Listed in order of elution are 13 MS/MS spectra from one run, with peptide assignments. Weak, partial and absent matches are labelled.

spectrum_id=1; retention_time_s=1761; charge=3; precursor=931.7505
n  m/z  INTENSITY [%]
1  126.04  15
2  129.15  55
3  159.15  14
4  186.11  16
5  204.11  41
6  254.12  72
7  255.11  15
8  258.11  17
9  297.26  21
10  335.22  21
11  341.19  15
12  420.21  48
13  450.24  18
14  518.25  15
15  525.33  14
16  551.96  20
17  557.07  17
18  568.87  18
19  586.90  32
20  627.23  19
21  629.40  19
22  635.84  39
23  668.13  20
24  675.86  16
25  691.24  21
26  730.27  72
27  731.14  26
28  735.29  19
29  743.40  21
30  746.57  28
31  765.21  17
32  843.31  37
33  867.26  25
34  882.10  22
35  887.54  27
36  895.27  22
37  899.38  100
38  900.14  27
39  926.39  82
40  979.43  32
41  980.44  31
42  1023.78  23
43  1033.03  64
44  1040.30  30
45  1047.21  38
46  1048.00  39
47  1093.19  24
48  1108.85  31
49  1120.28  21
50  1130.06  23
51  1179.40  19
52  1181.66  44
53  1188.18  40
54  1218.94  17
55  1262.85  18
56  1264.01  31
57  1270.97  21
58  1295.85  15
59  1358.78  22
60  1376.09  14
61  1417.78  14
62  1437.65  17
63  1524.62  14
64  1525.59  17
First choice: RPPS[Phospho]PDPNTKVSEEAESQQWDTSK (confidence 98%)
Calculated monoisotopic mass: 2792.2290 Da
From protein: Spectrin beta chain, non-erythrocytic 1 (Sptbn1, Q62261)
Taxon: Mus musculus
Precursor neutral mass: 2792.230 Da
Residues whose order the peaks leave open: R1-P2, P3-S4, P5-D6, P7-V11, S17-W20, T22-K24
What each peak is: y3 (335.22) | y4 (450.24) | y8 (979.43) | y10 (1179.40) | y12 (1437.65) | y13 (1524.62) | y22++ (1270.97) | b2 (254.12) | b4 (518.25) | b6 (730.27) | b13++ (743.40) | b15++ (843.31) | b4-H3PO4 (420.21) | a1 or y1-H2O (129.15) | prec-H3PO4+++ (899.38) | immonium W (159.15) | b6 iso1 (731.14) | y13 iso1 (1525.59)

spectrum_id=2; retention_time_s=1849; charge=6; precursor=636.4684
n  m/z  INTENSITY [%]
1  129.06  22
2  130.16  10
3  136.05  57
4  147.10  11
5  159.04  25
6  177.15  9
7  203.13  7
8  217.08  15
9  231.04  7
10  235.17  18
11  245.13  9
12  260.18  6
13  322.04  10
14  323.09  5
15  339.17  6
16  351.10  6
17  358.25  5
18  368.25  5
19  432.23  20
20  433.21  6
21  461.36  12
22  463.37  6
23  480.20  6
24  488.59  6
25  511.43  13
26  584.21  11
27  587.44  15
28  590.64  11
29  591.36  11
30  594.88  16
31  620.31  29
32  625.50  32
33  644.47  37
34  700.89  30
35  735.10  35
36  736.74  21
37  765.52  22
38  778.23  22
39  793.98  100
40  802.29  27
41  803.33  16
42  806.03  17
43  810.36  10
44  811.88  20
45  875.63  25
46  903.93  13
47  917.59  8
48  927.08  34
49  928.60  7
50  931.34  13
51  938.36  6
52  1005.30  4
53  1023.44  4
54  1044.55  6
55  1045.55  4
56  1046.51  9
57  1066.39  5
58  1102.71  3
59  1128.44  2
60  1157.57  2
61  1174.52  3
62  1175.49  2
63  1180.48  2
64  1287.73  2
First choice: DEGKAPHWTSASLTEAAAHPHSPEMKDQGGAGEGLSR selected as M+1 (confidence 99%)
Calculated monoisotopic mass: 3811.7609 Da
From protein: Microtubule-associated protein 2 (Map2, P20357)
Taxon: Mus musculus
Precursor neutral mass: 3812.767 Da (M+1 peak)
Residues whose order the peaks leave open: D1-H7, T9-A11, S12-L13, E15-A16, A17-H19, P20-P23, E24-M25, Q28-E33, G34-R37
What each peak is: y4 (432.23) | y10 (931.34) | y11 (1046.51) | y12 (1174.52) | y18++ (927.08) | y21++ (1066.39) | y23+++ (778.23) | y24+++ (811.88) | b7++ (368.25) | b8++ (461.36) | b11 (1180.48) | b11++ (590.64) | b23+++ (793.98) | y3-NH3 (358.25) | b9-NH3 (1005.30) | a2 or y4++ (217.08) | b2 or y2-NH3 (245.13) | y22+++ or b7 (735.10) | immonium W (159.04) | y4 iso1 (433.21) | y12 iso1 (1175.49)

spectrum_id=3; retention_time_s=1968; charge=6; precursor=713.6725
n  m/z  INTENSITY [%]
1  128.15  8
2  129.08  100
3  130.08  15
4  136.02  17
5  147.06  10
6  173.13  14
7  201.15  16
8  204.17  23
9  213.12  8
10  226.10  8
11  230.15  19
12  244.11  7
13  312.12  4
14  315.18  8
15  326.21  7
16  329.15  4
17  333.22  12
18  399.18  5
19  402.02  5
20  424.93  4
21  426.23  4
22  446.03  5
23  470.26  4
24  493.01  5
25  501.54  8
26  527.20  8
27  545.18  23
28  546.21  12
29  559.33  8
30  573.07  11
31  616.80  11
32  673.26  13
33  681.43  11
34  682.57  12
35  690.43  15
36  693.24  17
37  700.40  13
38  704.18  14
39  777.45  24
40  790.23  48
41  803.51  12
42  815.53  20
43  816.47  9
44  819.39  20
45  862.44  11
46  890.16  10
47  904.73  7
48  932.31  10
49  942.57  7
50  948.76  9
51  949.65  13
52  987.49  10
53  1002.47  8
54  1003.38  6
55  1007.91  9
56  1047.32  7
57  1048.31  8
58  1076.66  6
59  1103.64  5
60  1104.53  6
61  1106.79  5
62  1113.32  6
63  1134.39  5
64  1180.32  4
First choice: VTKPDLVHQEAVDKEESYESSGEHESLTM[Oxidation]ESLKPDEGK selected as M+3 (confidence 95%)
Calculated monoisotopic mass: 4272.9856 Da
From protein: Microtubule-associated protein 2 (Map2, P20357)
Taxon: Mus musculus
Precursor neutral mass: 4275.991 Da (M+3 peak)
Residues whose order the peaks leave open: V1-T2, D5-H8, Q9-E16, S17-Y18, S20-S26, L27-M29, E30-L32, P34-D35
What each peak is: y1 (147.06) | y2 (204.17) | y3 (333.22) | y5 (545.18) | y6 (673.26) | y9 (1002.47) | y12++ (682.57) | y19+++ (693.24) | y20++ (1103.64) | y22+++ (819.39) | b2 (201.15) | b3 (329.15) | b4 (426.23) | b8++ (446.03) | y1-H2O (129.08) | y3-H2O (315.18) | y5-H2O (527.20) | b3-NH3 (312.12) | a2 (173.13) | y14++ or y21+++ (790.23) | y23+++ or a8 (862.44) | immonium Y (136.02) | y9 iso1 (1003.38)

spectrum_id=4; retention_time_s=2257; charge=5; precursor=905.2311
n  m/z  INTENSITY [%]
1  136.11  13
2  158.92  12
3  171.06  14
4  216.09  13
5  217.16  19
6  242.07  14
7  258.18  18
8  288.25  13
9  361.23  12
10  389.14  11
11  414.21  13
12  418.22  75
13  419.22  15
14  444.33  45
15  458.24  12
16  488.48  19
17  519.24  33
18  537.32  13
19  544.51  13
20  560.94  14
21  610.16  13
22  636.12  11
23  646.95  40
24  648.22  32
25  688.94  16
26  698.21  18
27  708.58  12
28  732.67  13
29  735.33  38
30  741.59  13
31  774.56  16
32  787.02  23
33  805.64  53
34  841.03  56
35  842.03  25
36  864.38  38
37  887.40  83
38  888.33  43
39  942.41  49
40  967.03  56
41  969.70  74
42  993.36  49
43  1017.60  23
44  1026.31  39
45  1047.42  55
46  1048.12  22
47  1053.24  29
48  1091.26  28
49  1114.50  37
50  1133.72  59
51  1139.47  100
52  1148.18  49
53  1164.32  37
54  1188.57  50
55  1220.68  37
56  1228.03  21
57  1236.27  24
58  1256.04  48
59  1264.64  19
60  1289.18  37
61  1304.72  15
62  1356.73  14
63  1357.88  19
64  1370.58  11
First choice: QLPHRRVTFSATSQAQELQDPSQHSYYDSGLEESETPSSK selected as M+1 (confidence 95%)
Calculated monoisotopic mass: 4520.1116 Da
From protein: Protocadherin 1 (Pcdh1, F7BJK1)
Taxon: Mus musculus
Precursor neutral mass: 4521.119 Da (M+1 peak)
Residues whose order the peaks leave open: Q1-L2, P3-V7, T8-T12, Q16-E17, Q19-D20, P21-D28, S29-G30, P37-K40
What each peak is: y4 (418.22) | y5 (519.24) | y6 (648.22) | y7 (735.33) | y8 (864.38) | y9 (993.36) | y20++ (1114.50) | y22++ (1236.27) | b2 (242.07) | b7 (887.40) | b7++ (444.33) | b12++ (698.21) | b13++ (741.59) | b14++ (805.64) | b15++ (841.03) | b17++ (969.70) | b18++ (1026.31) | b28+++ (1091.26) | b30+++ (1139.47) | y2-H2O (216.09) | y2-NH3 (217.16) | b4-H2O (458.24) | immonium Y (136.11) | y4 iso1 (419.22) | b7 iso1 (888.33)

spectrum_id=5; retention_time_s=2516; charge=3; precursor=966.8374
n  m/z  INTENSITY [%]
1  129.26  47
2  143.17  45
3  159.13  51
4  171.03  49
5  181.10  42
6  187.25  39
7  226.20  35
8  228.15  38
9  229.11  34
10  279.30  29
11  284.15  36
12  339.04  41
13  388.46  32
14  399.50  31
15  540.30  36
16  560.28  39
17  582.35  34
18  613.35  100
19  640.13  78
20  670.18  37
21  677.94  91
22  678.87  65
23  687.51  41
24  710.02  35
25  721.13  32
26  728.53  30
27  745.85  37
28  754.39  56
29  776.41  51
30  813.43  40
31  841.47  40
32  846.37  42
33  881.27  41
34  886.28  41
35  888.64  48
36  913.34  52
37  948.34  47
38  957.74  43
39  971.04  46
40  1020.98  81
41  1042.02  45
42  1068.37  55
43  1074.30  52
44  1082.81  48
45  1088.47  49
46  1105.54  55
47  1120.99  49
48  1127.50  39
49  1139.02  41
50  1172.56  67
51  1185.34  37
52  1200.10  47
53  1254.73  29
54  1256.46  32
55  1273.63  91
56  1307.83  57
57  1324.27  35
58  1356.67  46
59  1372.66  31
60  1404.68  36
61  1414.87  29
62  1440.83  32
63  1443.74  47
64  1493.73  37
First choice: GIIDSTAGEQRQVVAVTGDGTNDGPALKK selected as M+1 (confidence 75%); or GIIDSTAGEQRQ[Deamidated]VVAVTGDGTNDGPALKK (confidence 5%); or GIIDSTAGEQ[Deamidated]RQVVAVTGDGTNDGPALKK (confidence 5%)
The 1 Da shift has two readings: isotope or deamidation.
From protein: Plasma membrane calcium-transporting ATPase 4 (Atp2b4, Q6Q477)
Taxon: Mus musculus
Precursor neutral mass: 2897.490 Da (M+1 peak)
What each peak is (best match): y6 (613.35) | y12 (1172.56) | y13 (1273.63) | y14 (1372.66) | y15 (1443.74) | y22++ (1120.99) | y26++ (1307.83) | b2 (171.03) | b3 (284.15) | b16++ (813.43) | a2 (143.17) | y7 or y21+++ (728.53)

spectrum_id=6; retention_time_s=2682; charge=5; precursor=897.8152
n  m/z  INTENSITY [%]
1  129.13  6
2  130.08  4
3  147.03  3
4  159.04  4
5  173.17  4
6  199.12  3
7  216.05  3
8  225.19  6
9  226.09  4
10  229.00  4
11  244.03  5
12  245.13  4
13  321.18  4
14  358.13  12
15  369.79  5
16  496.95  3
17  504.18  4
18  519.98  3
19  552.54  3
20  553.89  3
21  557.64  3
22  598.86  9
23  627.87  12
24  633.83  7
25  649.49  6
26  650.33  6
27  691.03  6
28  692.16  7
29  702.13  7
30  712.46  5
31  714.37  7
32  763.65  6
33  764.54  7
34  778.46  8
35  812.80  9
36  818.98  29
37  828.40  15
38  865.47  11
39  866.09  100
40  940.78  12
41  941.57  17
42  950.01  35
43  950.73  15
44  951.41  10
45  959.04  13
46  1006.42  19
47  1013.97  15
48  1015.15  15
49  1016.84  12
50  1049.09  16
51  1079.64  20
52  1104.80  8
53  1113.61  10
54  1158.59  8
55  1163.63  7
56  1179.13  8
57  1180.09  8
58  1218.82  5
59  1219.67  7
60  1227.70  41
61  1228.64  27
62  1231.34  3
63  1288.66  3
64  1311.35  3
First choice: SHSTYDHVRDQTVESSSLPMESQEEEATENSTLESLSSKK selected as M+2 (confidence 90%)
Calculated monoisotopic mass: 4482.0253 Da
From protein: Metabotropic glycine receptor (Gpr158, Q8C419)
Taxon: Mus musculus
Precursor neutral mass: 4484.040 Da (M+2 peak)
Residues whose order the peaks leave open: S1-T12, V13-S17, E21-Q23, E24-A27, T28-N30, T32-L33, S35-K39
What each peak is: y1 (147.03) | y6 (649.49) | y7 (778.46) | y9++ (496.95) | y10 (1079.64) | y13++ (712.46) | y17++ (941.57) | y20++ (1113.61) | y21++ (1179.13) | y22++ (1227.70) | y22+++ (818.98) | b12++ (714.37) | b17++ (959.04) | y1-H2O (129.13) | y20-H2O++ (1104.80) | b17-H2O++ (950.01) | y15++ or y22-H2O+++ (812.80) | b7 or b14++ (828.40)

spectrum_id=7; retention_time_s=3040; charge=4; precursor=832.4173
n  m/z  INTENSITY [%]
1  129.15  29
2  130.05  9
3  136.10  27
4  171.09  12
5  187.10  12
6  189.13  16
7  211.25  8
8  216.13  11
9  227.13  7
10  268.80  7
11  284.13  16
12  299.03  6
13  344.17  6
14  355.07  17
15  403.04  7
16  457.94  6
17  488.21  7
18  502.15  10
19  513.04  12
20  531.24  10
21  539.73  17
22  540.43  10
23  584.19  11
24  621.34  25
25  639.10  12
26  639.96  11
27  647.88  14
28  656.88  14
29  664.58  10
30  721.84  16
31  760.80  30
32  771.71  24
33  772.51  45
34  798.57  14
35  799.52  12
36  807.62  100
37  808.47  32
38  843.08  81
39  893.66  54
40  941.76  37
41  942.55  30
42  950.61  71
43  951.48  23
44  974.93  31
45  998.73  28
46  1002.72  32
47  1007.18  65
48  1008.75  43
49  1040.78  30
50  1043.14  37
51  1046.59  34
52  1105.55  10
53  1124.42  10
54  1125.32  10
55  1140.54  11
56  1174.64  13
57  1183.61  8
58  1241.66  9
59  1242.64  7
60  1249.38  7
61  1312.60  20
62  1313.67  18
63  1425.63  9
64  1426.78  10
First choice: STLTYQRNNYALNTAATYAEPYRPVQYR selected as M+2 (confidence 95%)
Calculated monoisotopic mass: 3323.6323 Da
From protein: Plakophilin-4 (Pkp4, Q68FH0)
Taxon: Mus musculus
Precursor neutral mass: 3325.640 Da (M+2 peak)
Residues whose order the peaks leave open: S1-T2, Y5-Y10, A16-R28
What each peak is: y13++ (807.62) | y14++ (843.08) | y15++ (893.66) | y16++ (950.61) | y17++ (1007.18) | y24+++ (974.93) | y25+++ (1008.75) | y26+++ (1046.59) | b2 (189.13) | b4 (403.04) | b10 (1241.66) | b10++ (621.34) | b11 (1312.60) | b11++ (656.88) | b12 (1425.63) | b2-H2O (171.09) | b3-H2O (284.13) | b9++ or y8++ (539.73) | y19++ or b20++ (1124.42) | immonium Y (136.10) | b10 iso1 (1242.64) | b11 iso1 (1313.67)

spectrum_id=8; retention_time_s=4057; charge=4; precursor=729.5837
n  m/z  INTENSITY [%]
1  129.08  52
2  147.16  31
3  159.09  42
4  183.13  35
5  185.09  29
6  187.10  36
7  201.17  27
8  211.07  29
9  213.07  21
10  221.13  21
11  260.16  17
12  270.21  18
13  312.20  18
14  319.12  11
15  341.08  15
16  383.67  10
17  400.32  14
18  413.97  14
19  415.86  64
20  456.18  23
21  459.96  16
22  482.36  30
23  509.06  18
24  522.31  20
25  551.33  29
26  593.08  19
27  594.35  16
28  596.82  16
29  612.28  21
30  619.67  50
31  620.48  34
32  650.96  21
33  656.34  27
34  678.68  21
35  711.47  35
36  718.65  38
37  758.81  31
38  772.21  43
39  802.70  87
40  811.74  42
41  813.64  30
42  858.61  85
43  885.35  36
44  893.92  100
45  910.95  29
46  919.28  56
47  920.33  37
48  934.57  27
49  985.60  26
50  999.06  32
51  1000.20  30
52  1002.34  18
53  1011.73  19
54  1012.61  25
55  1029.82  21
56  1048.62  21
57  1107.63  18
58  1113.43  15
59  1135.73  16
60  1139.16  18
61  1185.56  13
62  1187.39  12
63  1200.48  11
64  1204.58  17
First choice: NAFERGEDPLAGDQN[Deamidated]DHDMDSIAGVLK (confidence 55%); or NAFERGEDPLAGDQ[Deamidated]NDHDMDSIAGVLK (confidence 40%)
The site of the modification is ambiguous.
From protein: SLIT-ROBO Rho GTPase-activating protein 2 (Srgap2, Q91Z67)
Taxon: Mus musculus
Precursor neutral mass: 2914.306 Da
What each peak is (best match): y1 (147.16) | y2 (260.16) | y8 (802.70) | y11 (1185.56) | y12++ (650.96) | y14++ (772.21) | y16++ (858.61) | y17++ (893.92) | y19++ (999.06) | y25+++ (910.95) | b8 (919.28) | b11 (1200.48) | y1-H2O (129.08) | b17++ or y26+++ (934.57) | y10 or b19-H2O++ (1048.62) | b8 iso1 (920.33)

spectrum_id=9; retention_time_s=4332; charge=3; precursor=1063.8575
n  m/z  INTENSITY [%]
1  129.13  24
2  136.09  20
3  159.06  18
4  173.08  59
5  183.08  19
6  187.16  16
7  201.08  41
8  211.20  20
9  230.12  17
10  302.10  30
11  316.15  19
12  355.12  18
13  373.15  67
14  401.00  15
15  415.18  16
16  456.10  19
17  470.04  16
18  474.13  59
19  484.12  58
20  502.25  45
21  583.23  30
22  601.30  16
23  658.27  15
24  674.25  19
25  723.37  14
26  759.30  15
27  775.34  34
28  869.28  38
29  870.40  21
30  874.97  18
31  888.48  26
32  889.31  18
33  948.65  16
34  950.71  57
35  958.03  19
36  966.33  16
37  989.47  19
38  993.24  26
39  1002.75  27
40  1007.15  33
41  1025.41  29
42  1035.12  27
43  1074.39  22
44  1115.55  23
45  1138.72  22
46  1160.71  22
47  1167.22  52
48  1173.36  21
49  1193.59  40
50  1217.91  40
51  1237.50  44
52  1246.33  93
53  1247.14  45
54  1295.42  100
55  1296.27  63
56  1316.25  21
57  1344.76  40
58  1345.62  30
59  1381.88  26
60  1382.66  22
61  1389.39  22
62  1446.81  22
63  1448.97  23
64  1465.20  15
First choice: SLDGEVGTGQYATTKGIS[Phospho]QTNLITTVTPEK (confidence 40%); or SLDGEVGTGQYAT[Phospho]TKGISQTNLITTVTPEK (confidence 20%); or SLDGEVGTGQYATT[Phospho]KGISQTNLITTVTPEK (confidence 20%); or SLDGEVGTGQYATTKGISQT[Phospho]NLITTVTPEK (confidence 15%)
The site of the modification is ambiguous.
Precursor neutral mass: 3188.551 Da
What each peak is (best match): y4 (474.13) | y6 (674.25) | y7 (775.34) | y8 (888.48) | y10 (1115.55) | y24++ (1295.42) | y29+++ (1035.12) | b2 (201.08) | b3 (316.15) | b5 (502.25) | b6 (601.30) | b7 (658.27) | b8 (759.30) | y1-H2O (129.13) | y19-H3PO4++ (993.24) | y21-H3PO4++ (1138.72) | y22-H3PO4++ (1167.22) | y24-H3PO4++ (1246.33) | b2-H2O (183.08) | b5-H2O (484.12) | b6-H2O (583.23) | b20-H3PO4++ (989.47) | a2 (173.08) | y3++ or b4++ (187.16) | b4-H2O or y3-H2O (355.12) | y3 or b4 (373.15) | y12 or y25++ (1344.76) | immonium Y (136.09) | y8 iso1 (889.31)

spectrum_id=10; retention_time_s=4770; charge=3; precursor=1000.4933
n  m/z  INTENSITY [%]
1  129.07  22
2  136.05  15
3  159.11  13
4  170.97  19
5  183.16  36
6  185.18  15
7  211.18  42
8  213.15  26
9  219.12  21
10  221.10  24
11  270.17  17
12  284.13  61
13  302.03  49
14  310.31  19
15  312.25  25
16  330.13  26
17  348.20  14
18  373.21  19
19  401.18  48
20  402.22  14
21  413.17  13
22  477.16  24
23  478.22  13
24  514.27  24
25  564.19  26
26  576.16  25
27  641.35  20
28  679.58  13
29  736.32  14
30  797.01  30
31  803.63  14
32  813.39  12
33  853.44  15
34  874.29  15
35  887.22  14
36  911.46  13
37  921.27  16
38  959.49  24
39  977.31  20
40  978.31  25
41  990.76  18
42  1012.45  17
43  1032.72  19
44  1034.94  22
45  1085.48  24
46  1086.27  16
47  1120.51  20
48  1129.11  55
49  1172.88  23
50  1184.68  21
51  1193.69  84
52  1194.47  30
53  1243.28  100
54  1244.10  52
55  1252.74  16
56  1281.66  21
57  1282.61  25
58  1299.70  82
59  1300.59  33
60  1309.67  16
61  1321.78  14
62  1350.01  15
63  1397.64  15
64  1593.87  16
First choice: TSLVIVESTDDQSQVFERLDGDAAFQK selected as M+1 (confidence 99%)
Calculated monoisotopic mass: 2997.4567 Da
From protein: Ankyrin-2 (Ank2, Q8C8R3)
Taxon: Mus musculus
Precursor neutral mass: 2998.458 Da (M+1 peak)
Residues whose order the peaks leave open: T1-L3, D11-E17, R18-D20, G21-D22, A23-K27
What each peak is: y5 (564.19) | y7 (736.32) | y10 (1120.51) | y17++ (977.31) | y18++ (1034.94) | y19++ (1085.48) | y20++ (1129.11) | y21++ (1193.69) | y22++ (1243.28) | y23++ (1299.70) | b3 (302.03) | b4 (401.18) | b5 (514.27) | y1-H2O (129.07) | y21-H2O++ (1184.68) | b2-H2O (170.97) | b3-H2O (284.13) | a4 (373.21) | b4 iso1 (402.22)

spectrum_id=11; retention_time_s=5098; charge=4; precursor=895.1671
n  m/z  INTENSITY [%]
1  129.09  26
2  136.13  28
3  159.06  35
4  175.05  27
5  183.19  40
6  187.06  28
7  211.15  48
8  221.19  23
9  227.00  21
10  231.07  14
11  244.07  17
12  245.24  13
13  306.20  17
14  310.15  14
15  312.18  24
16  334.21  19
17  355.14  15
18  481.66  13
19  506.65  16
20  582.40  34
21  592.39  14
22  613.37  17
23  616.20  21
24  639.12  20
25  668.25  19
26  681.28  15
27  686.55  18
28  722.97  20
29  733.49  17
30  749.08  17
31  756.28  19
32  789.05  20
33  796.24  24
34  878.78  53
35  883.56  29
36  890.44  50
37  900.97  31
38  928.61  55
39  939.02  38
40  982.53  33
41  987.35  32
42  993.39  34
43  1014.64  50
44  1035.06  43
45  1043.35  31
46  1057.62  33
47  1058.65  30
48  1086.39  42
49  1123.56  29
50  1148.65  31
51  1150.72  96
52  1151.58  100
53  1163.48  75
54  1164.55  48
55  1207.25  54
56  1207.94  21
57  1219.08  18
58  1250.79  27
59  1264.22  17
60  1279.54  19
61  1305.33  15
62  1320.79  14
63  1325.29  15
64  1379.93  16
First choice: RDLIDNSFNRYAFNEEEGELPEWFAQEEK selected as M+2 (confidence 95%)
Calculated monoisotopic mass: 3574.6277 Da
From protein: pre-rRNA 2'-O-ribose RNA methyltransferase FTSJ3 (Ftsj3, Q9DBE9)
Taxon: Mus musculus
Precursor neutral mass: 3576.639 Da (M+2 peak)
Residues whose order the peaks leave open: R1-D5, N6-R10, Y11-F13, N14-E15, P21-K29
What each peak is: y9 (1163.48) | y9++ (582.40) | y10++ (639.12) | y16++ (982.53) | b5 (613.37) | b10++ (616.20) | b15++ (928.61) | b16++ (993.39) | b17++ (1057.62) | b18++ (1086.39) | b19++ (1150.72) | b20++ (1207.25) | a2 (244.07) | a1 or y1-H2O (129.09) | b12++ or y6-H2O (733.49) | prec-H2O++++ (890.44) | immonium Y (136.13) | immonium W (159.06) | y9 iso1 (1164.55)

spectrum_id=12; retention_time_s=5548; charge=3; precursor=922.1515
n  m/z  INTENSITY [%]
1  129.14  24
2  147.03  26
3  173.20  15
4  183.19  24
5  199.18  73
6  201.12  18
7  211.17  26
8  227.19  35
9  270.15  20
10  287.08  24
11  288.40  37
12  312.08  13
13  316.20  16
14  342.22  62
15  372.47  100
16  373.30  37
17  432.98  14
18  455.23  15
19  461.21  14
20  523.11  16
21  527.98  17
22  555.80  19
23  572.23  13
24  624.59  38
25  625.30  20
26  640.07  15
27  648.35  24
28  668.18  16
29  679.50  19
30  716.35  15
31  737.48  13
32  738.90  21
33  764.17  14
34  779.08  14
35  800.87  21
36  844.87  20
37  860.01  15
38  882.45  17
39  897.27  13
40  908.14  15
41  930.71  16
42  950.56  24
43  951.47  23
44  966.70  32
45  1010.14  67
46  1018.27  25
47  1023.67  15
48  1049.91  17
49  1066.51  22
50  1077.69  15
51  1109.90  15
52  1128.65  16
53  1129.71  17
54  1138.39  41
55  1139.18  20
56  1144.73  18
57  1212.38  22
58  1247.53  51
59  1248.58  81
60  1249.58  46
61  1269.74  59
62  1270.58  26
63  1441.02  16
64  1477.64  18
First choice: LLDFGSLSNLQVTQPTVGMN[Deamidated]FKTPR (confidence 35%); or LLDFGSLSNLQVTQ[Deamidated]PTVGMNFKTPR (confidence 25%); or LLDFGSLSN[Deamidated]LQVTQPTVGMNFKTPR (confidence 15%); or LLDFGSLSNLQ[Deamidated]VTQPTVGMNFKTPR (confidence 15%)
The site of the modification is ambiguous.
From protein: Small ribosomal subunit protein eS17 (Rps17, P63276)
Taxon: Mus musculus
Precursor neutral mass: 2763.433 Da
What each peak is (best match): y5 (648.35) | y8 (951.47) | y11 (1248.58) | y13 (1477.64) | y17++ (966.70) | y18++ (1010.14) | y19++ (1066.51) | y21++ (1138.39) | y22++ (1212.38) | y23++ (1269.74) | b2 (227.19) | b3 (342.22) | b23++ (1247.53) | y21-H2O++ (1129.71) | a2 (199.18) | y11 iso1 (1249.58)

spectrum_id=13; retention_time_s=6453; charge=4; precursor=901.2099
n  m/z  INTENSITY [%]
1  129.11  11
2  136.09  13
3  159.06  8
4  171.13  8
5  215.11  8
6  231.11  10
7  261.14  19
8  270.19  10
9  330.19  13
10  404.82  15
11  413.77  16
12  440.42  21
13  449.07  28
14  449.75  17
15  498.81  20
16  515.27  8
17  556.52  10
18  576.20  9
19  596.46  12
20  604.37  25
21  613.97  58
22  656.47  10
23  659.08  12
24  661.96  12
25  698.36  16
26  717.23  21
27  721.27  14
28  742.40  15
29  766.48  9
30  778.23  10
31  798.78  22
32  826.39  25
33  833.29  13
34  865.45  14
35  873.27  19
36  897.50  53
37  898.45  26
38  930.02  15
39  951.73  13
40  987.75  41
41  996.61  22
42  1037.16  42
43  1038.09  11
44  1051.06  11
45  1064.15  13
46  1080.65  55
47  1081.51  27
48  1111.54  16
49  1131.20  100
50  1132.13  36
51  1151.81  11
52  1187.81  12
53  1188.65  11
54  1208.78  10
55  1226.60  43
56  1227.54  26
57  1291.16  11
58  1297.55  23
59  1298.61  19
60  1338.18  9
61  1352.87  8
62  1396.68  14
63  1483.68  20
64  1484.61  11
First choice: QVRVLTEAVDDITSVDDFLSVSENHILEDVNK selected as M+2 (confidence 98%)
Calculated monoisotopic mass: 3598.8003 Da
From protein: Catenin alpha-2 (Ctnna2, Q61301)
Taxon: Mus musculus
Precursor neutral mass: 3600.810 Da (M+2 peak)
Residues whose order the peaks leave open: Q1-L5, T6-E7, D17-L19, S22-E23, N24-I26, E28-V30, N31-K32
What each peak is: y2 (261.14) | y5 (604.37) | y6 (717.23) | y9 (1081.51) | y11 (1297.55) | y12 (1396.68) | y13 (1483.68) | y13++ (742.40) | y16++ (930.02) | y17++ (987.75) | y18++ (1037.16) | y19++ (1080.65) | y20++ (1131.20) | y21++ (1187.81) | b5 (596.46) | b7 (826.39) | b7++ (413.77) | b8 (897.50) | b8++ (449.75) | b9 (996.61) | b9++ (498.81) | b10 (1111.54) | b10++ (556.52) | b11 (1226.60) | b11++ (613.97) | y1-H2O (129.11) | b8 iso1 (898.45) | b11 iso1 (1227.54) | y11 iso1 (1298.61) | y13 iso1 (1484.61)

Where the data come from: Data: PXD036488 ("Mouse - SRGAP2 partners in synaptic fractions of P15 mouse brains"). Organism of origin: Mus musculus. Sample details: strain: Swiss; material: brain synaptic membrane fraction; time: postnatal day 15; extract: co-immunoprecipitation, on-bead tryptic digest. The peptides come from proteins digested with trypsin. Instrument: Orbitrap Fusion, HCD. The fragment scans are low resolution (about ±0.5 m/z).